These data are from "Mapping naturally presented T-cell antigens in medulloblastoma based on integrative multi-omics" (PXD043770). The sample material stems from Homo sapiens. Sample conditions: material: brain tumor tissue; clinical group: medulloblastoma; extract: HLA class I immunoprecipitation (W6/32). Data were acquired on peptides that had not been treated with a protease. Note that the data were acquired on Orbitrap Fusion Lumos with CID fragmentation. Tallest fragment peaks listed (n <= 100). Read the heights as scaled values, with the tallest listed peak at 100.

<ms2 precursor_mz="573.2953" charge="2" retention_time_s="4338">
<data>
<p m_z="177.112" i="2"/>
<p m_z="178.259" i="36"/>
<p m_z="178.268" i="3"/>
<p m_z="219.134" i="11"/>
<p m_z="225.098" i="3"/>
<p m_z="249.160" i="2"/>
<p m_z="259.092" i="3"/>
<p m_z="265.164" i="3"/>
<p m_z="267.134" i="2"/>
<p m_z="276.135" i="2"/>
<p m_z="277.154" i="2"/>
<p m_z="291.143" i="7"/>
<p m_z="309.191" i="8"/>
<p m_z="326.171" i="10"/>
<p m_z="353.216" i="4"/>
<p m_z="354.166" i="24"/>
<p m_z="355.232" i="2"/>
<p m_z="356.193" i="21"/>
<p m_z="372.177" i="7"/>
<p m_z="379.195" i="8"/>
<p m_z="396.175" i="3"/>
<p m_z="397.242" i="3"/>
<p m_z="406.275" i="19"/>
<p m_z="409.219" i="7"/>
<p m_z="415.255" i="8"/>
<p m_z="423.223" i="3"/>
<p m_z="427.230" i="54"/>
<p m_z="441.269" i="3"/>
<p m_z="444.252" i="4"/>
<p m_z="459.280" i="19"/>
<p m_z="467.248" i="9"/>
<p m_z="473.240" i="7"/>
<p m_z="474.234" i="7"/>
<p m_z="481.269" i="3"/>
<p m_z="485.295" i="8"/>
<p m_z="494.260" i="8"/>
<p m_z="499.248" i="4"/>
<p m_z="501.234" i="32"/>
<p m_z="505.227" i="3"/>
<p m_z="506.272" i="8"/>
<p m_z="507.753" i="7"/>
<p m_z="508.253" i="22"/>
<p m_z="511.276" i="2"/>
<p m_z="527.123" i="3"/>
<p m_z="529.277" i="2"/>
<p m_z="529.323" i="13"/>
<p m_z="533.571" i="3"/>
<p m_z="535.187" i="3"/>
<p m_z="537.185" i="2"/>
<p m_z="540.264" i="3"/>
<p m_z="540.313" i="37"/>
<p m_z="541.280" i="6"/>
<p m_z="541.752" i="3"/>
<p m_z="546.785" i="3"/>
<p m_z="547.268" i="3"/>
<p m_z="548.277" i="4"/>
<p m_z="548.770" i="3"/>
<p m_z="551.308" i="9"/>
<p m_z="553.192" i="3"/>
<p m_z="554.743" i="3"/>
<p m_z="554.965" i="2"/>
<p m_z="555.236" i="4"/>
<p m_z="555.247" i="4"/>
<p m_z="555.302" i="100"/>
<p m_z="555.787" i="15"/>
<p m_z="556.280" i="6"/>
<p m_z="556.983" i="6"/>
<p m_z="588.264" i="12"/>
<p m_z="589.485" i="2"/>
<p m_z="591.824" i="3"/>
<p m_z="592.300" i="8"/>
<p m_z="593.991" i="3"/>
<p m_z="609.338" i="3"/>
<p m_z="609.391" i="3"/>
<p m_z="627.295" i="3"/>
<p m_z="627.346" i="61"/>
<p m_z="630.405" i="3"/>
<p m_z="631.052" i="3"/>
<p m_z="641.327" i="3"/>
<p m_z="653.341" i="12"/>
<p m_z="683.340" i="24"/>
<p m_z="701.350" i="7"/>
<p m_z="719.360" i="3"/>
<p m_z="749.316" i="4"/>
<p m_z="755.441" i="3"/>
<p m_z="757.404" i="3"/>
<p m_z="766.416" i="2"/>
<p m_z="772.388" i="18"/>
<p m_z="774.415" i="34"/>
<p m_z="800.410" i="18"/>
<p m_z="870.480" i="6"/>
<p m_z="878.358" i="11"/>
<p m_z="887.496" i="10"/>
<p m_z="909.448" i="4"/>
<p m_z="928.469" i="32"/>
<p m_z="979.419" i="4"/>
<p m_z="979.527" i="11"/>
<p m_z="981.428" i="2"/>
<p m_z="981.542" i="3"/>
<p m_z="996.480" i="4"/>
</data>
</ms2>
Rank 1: EEIFSLAHSL
Probability: 99%
Not ruled out: -
Molecular formula: C52H80N12O17 | Matched intensity: 37% | Bonds covered: 8 of 9 | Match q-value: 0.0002 | Source protein: Importin-7 (IPO7, O95373) | Neutral mass: 1144.576 Da | Order not shown by the fragments: none
Fragment assignments: 219.134 is y2 | 259.092 is b2 | 354.166 is b3-H2O | 356.193 is y3 | 372.177 is b3 | 409.219 is y4-H2O | 427.230 is y4 | 444.252 is y8^2+ | 501.234 is b4-H2O | 507.753 is b9^2+ | 540.313 is y5 | 588.264 is b5-H2O | 609.338 is y6-H2O | 627.346 is y6 | 701.350 is b6-H2O | 719.360 is b6 | 772.388 is b7-H2O | 774.415 is y7 | 887.496 is y8 | 909.448 is b8-H2O | 996.480 is b9-H2O
Apparently also in the isolation window: RYSVFFQSL, charge 2, m/z 573.80; its peaks: 494.260 is y4 | 506.272 is b4 | 641.327 is y5 | 653.341 is b5 | 800.410 is b6 | 928.469 is b7